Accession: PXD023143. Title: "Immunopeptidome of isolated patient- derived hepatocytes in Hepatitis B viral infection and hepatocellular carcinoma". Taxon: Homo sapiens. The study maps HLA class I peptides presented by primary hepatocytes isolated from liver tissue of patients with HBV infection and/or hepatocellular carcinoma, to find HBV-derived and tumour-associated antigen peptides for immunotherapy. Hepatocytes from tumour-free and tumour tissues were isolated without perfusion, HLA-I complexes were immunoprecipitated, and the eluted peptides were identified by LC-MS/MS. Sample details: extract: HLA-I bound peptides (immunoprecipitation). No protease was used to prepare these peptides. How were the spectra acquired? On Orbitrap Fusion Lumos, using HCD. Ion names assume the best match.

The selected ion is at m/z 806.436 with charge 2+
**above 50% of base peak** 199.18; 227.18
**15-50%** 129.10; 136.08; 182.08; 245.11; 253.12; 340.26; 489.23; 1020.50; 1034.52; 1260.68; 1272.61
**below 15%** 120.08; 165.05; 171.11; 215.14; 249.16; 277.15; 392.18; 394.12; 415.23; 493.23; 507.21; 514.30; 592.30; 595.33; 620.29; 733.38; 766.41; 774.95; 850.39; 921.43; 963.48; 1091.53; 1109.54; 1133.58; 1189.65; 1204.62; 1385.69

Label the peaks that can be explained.
182.08,y1 +Y
253.12,y2 +A
766.41,y7
1109.54,y10 +DDL
1272.61,y11 +Y
1385.69,y12 +I
227.18,b2 +LI
340.26,b3 +I
733.38,b6 +YDD
1189.65,b10
595.33,b10²⁺
1260.68,b11 +A
1091.53,y10-H2O
199.18,a2
171.11,AV internal
249.16,IY-CO internal
277.15,IY internal
392.18,IYD internal
394.12,YDD internal
415.23,SKQA internal
507.21,IYDD internal
136.08,Y immonium

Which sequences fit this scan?
LIIYDDLSKQAVAY
Assignment confidence: high

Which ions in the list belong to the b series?
b2, b3, b6, b10 and b11.

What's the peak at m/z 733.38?
mz=733.38; ion=b6; description=the first 6 residues (LIIYDD), charge 1+